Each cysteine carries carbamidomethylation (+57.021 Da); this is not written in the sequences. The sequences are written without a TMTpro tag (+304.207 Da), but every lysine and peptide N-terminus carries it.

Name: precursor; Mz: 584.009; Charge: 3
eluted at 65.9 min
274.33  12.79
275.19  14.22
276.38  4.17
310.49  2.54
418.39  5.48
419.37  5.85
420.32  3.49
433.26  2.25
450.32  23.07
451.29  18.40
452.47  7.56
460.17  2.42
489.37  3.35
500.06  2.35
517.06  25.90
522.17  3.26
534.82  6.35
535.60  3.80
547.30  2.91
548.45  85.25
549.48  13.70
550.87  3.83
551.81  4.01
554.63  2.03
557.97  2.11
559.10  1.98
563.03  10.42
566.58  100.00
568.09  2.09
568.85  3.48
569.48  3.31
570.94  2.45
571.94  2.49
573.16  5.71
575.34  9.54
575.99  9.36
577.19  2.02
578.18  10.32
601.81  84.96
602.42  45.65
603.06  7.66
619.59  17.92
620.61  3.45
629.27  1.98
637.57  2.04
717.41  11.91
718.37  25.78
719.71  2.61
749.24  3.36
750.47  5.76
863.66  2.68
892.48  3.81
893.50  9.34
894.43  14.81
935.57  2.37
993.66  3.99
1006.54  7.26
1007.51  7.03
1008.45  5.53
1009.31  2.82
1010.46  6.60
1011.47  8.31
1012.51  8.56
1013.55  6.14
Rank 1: WAAAQAEVAPK
Reliability: 98%
Mods: only the fixed ones
Calculated monoisotopic mass: 1749.0070 Da
Explained intensity: 51%
From protein: Nucleosome-remodeling factor subunit BPTF (BPTF, Q12830)
Taxon: Homo sapiens
Order taken from the database: W1-E7, P10-K11
Annotated peaks: 566.58 [b8++], 548.45 [y2], 601.81 [b9++], 517.06 [b7++], 718.37 [y4], 619.59 [y3], 549.48 [y2 isotope], 578.18 [parent-H2O+++], 620.61 [y3 isotope]

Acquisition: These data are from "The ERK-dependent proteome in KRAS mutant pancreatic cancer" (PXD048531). The sample originates from Homo sapiens. Experimental condition: material: cultured cells; health: pancreatic ductal adenocarcinoma (KRAS mutant); extract: total peptides (global proteome); multiplexed conditions: SCH772984 1 uM vs vehicle (DMSO), 1 h and 24 h; fraction: 8. Protease: trypsin. Fragmentation was carried out by CID, with Orbitrap Fusion Lumos as the instrument. Low-resolution MS/MS; allow 0.5 m/z on fragment masses.